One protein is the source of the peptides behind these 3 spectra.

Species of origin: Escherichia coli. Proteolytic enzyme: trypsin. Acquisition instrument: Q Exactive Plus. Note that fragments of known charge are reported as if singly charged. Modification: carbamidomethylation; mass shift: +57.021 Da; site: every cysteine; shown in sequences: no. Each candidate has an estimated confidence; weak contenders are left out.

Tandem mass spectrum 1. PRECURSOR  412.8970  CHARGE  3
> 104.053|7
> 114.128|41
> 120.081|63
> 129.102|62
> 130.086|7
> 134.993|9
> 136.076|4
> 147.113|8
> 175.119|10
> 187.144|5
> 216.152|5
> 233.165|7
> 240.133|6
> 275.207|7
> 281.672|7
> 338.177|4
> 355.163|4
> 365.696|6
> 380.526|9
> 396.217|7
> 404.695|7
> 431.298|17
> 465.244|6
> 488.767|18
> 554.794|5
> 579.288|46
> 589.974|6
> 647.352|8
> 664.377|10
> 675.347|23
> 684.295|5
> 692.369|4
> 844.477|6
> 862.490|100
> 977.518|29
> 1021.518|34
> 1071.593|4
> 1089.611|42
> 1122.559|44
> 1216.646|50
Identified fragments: [(147.113, "y1+ +K"), (275.207, "y2+ +K"), (431.298, "y4+ +GV"), (216.152, "y4++"), (281.672, "y5++ +M"), (488.767, "y8++ +REE"), (1089.611, "y9+ +L"), (675.347, "b5+"), (338.177, "b5++"), (129.102, "y1-H2O+"), (130.086, "y1-NH3+"), (1071.593, "y9-H2O+"), (233.165, "a2+"), (647.352, "a5+"), (104.053, "imm M"), (120.081, "imm F")]
Leading candidate: FLREEMGVKK
Probability correct: 0.99

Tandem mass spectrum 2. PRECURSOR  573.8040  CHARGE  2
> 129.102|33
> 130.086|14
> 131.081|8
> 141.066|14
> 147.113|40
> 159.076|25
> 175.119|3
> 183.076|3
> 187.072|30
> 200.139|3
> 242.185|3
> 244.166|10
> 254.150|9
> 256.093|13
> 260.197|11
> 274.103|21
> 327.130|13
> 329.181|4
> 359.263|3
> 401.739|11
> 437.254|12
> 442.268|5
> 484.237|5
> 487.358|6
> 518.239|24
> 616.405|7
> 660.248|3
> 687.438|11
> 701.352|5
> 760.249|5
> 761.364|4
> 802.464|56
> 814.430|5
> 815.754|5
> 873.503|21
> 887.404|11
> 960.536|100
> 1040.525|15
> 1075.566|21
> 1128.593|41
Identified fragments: [(147.113, "y1+ +K"), (260.197, "y2+ +I"), (359.263, "y3+ +V"), (487.358, "y4+ +K"), (616.405, "y5+ +E"), (687.438, "y6+ +A"), (802.464, "y7+ +D"), (401.739, "y7++"), (873.503, "y8+ +A"), (437.254, "y8++"), (960.536, "y9+ +S"), (1075.566, "y10+ +D"), (187.072, "b2+ +AD"), (274.103, "b3+ +S"), (660.248, "b7+"), (887.404, "b9+ +KV"), (129.102, "y1-H2O+"), (130.086, "y1-NH3+"), (242.185, "y2-H2O+"), (256.093, "b3-H2O+"), (327.130, "b4-H2O+"), (159.076, "a2+"), (329.181, "internal AEK")]
Leading candidate: ADSADAEKVIK
Probability correct: 0.99

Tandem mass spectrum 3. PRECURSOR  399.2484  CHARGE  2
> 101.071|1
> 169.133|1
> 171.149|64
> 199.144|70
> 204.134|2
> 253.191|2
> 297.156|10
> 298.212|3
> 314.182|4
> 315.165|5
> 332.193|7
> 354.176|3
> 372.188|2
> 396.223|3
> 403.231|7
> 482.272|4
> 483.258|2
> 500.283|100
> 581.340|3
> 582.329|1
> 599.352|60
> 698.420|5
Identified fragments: [(204.134, "y2+ +GK"), (332.193, "y3+ +Q"), (403.231, "y4+ +A"), (500.283, "y5+ +P"), (599.352, "y6+ +V"), (698.420, "y7+ +V"), (199.144, "b2+ +VV"), (298.212, "b3+ +V"), (314.182, "y3-H2O+"), (315.165, "y3-NH3+"), (483.258, "y5-NH3+"), (582.329, "y6-NH3+"), (171.149, "a2+"), (297.156, "internal PAQ"), (354.176, "internal PAQG"), (396.223, "internal VPAQ"), (101.071, "imm Q")]
Leading candidate: VVVPAQGK
Probability correct: 0.99

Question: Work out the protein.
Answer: Isocitrate dehydrogenase [NADP] (icd, P08200).

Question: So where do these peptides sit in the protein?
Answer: VVVPAQGK (5-12), ADSADAEKVIK (167-177), FLREEMGVKK (178-187).

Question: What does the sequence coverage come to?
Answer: They cover 29 of 416 residues (7%).